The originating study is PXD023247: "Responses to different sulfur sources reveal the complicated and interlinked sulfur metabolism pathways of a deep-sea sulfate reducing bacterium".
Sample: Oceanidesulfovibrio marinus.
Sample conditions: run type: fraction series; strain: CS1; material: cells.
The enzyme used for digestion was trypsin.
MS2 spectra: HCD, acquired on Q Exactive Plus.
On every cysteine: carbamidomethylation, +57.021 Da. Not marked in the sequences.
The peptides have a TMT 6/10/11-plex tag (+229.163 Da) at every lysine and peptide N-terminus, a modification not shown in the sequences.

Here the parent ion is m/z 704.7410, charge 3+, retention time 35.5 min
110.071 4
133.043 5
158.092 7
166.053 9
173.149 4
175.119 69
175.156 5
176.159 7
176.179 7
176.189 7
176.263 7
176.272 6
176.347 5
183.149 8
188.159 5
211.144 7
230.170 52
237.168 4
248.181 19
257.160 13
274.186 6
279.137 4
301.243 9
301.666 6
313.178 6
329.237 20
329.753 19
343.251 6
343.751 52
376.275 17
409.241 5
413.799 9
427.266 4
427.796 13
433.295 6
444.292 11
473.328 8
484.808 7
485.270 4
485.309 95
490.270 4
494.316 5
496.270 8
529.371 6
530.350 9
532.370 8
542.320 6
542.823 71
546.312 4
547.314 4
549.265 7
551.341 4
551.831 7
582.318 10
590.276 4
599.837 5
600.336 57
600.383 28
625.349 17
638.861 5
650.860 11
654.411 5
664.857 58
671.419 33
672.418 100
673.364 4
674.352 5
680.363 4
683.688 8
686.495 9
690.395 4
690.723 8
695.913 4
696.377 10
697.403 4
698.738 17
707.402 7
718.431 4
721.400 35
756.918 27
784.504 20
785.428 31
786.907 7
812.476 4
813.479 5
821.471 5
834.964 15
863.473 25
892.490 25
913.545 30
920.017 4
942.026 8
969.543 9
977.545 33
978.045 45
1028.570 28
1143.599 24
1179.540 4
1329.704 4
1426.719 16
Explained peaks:
175.12  y1
274.19  y2
444.29  y4
600.38  y6
671.42  y7
784.50  y8
913.55  y9
1028.57  y10
1143.60  y11
1426.72  y14
892.49  y15++
329.24  b1
686.50  b2
343.75  b2++
427.80  b4++
485.31  b5++
542.82  b6++
600.34  b7++
664.86  b8++
721.40  b9++
756.92  b10++
785.43  b11++
834.96  b12++
863.47  b13++
920.02  b14++
969.54  b15++
158.09  y1-NH3
257.16  y2-NH3
427.27  y4-NH3
301.24  a1
698.74  parent-H2O+++
230.17  tag ion
Top hit: VKPADDDELAGVGIVR 99%
Modified residues: only the fixed ones | Formula: C87[13C]8H160N22[15N]2O29 | Explained intensity: 60% | Bond coverage: 14 of 15 | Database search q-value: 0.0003 | Species: Oceanidesulfovibrio marinus | Measured neutral mass: 2111.201 Da | Specificity: one end was not made by the enzyme